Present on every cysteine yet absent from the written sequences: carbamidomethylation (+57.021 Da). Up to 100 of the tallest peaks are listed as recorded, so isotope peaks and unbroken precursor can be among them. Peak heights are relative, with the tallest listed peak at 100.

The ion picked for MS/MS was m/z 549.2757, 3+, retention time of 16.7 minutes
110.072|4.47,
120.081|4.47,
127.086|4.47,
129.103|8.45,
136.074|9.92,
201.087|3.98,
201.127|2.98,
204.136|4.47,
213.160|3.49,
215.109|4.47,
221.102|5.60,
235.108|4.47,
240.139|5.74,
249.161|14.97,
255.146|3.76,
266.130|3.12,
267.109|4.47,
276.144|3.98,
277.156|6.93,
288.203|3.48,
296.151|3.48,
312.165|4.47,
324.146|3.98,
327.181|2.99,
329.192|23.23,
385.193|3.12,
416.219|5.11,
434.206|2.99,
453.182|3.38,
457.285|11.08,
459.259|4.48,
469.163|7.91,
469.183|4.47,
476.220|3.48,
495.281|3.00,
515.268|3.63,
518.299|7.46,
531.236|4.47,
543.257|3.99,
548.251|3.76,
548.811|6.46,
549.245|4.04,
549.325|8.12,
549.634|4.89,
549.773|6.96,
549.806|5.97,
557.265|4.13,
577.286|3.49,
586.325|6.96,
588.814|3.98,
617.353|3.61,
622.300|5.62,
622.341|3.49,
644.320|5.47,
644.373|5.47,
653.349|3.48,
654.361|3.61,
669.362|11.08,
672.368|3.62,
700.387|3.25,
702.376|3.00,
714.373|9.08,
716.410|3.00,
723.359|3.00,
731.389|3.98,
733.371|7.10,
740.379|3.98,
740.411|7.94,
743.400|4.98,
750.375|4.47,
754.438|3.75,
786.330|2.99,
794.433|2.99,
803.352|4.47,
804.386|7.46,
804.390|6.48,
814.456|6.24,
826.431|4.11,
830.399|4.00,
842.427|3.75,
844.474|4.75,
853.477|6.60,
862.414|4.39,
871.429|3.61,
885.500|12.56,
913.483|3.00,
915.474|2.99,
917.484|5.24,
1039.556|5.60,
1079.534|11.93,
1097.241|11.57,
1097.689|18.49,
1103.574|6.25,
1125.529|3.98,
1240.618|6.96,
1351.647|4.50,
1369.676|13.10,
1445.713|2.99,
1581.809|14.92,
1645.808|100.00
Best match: YLEHWLAM(ox)EKPGR
Assignment confidence: 99%
Modifications: oxidation on M8
Chemical formula: C75H112N20O20S
Intensity explained: 39%
Cleavages seen: 9 of 12
Order not shown by the fragments: Y1-L2, P11-R13
Assignments: 110.07 is imm H; 136.07 is imm Y; 249.16 is a2; 277.16 is b2; 312.17 is y3-NH3; 329.19 is y3; 457.29 is y4; 476.22 is internal AM(ox)EK; 543.26 is b4; 586.33 is y5; 669.36 is y6-CH4SO; 733.37 is y6; 804.39 is y7; 842.43 is b6; 917.48 is y8; 1103.57 is y9; 1125.53 is b9-CH4SO; 1240.62 is y10; 1351.65 is y11-H2O; 1369.68 is y11; 1645.81 is precursor

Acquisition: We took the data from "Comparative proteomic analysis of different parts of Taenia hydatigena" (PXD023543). This sample is of Taenia hydatigena origin. The digesting enzyme was trypsin. For these measurements the instrument was TripleTOF 5600.